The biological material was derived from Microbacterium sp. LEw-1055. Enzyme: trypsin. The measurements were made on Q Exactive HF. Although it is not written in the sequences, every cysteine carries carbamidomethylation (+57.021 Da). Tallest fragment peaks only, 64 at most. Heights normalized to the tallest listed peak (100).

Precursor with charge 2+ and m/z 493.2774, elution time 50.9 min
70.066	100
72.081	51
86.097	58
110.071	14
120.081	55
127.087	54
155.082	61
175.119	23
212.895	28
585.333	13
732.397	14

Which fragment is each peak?
* 175.119 = y1 +R
* 585.333 = y5
* 732.397 = y6 +F
* 155.082 = b2 +GP
* 127.087 = a2
* 70.066 = imm(P)
* 72.081 = imm(V)
* 86.097 = imm(L/I)
* 120.081 = imm(F)

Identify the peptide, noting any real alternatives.
GPVFAEPIR
Est. probability: 99%

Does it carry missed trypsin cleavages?
The peptide contains none.

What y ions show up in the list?
y1, y5 and y6.

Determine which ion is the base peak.
The ion observed at m/z 70.066 is imm(P). It represents the immonium ion of proline.

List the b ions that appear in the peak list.
b2.